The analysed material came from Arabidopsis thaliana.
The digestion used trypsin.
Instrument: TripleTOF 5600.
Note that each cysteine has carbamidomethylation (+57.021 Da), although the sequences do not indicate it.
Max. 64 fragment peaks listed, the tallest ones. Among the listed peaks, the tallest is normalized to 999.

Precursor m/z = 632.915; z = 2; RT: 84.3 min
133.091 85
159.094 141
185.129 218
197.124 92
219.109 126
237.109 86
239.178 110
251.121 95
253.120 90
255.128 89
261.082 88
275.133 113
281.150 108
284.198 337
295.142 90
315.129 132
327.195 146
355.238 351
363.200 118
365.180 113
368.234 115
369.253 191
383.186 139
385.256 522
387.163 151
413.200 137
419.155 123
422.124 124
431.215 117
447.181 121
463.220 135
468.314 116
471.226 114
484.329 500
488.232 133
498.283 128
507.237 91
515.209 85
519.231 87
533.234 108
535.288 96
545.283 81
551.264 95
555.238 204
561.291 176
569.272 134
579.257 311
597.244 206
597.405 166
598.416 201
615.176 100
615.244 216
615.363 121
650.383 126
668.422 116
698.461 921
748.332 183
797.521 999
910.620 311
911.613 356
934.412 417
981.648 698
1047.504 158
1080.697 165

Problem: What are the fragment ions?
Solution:
b2: 185.129
b3: 284.198
b4: 355.238
y3-NH3: 368.234
y3: 385.256
b5: 468.314
y4: 484.329
y5: 597.405
b7: 668.422
y6: 698.461
y7: 797.521
y8: 910.620
y9: 981.648
y10: 1080.697

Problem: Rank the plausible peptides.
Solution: LAVALVTLVPLR
Match probability: 99%
Other contenders: none

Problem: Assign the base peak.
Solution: Assignment for m/z 797.521: y7, i.e. the last 7 residues (VTLVPLR), charge 1+.

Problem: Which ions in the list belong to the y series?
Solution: y3, y4, y5, y6, y7, y8, y9 and y10.

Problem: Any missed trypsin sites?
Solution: Missed cleavages: none.